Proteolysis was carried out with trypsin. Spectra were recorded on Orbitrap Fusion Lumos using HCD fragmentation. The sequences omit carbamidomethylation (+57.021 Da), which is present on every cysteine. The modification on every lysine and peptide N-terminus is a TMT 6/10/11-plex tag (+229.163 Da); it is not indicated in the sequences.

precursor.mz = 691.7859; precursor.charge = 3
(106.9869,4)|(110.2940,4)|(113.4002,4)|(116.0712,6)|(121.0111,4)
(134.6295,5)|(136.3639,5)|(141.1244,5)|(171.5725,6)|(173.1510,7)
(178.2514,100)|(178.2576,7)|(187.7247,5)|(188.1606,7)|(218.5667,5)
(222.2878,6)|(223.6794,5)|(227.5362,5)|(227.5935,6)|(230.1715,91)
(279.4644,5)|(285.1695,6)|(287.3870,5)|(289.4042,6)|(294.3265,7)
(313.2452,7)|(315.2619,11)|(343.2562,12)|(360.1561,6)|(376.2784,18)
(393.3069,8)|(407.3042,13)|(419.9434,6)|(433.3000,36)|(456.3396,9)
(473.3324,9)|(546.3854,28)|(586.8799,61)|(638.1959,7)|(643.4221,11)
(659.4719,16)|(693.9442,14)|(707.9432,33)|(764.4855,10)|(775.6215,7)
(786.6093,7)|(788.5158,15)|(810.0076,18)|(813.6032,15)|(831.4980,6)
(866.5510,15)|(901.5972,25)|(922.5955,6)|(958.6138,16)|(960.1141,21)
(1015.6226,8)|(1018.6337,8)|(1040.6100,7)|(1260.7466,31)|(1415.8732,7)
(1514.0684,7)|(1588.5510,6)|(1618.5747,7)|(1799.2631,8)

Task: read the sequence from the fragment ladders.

The precursor at m/z 691.7859, charge 3+, has a neutral mass of 2072.336 Da.

y ladder (C-terminus first), start = water + proton (19.018):
y1 376.2784: +357.2606 = K(+229.16)
y2 433.3000: +57.0216 = G
y3 546.3854: +113.0854 = L/I
y4 659.4719: +113.0865 = L/I
y5 788.5158: +129.0439 = E
y6 901.5972: +113.0814 = L/I
y(n) 1260.7466: +359.1494 = an open gap
MH+ exceeds the last y ion by 812.60, corresponding to an open gap

The b series is read from the N-terminus and starts from a proton (1.007):
b1 343.2562: +342.2489 = L/I with the terminal +229.16
b2 456.3396: +113.0834 = L/I
b3 813.6032: +357.2636 = K(+229.16)

Partial sequence: LLK{359.1494}LELLGK. Leu and Ile weigh the same, so both are written L.

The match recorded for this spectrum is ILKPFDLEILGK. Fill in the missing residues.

359.1494 = PFD (calculated 359.148)
Whole peptide: calculated 2072.322 Da, measured 2072.336.

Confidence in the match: almost certain
Identified fragments:
230.1715	intact tag
315.2619	a1
343.2562	b1
360.1561	PFD internal
376.2784	y1
407.3042	b3 2+
433.3000	y2
456.3396	b2
546.3854	y3
586.8799	b6 2+
643.4221	b7 2+
659.4719	y4
707.9432	b8 2+
764.4855	b9 2+
788.5158	y5
813.6032	b3
901.5972	y6
1260.7466	y9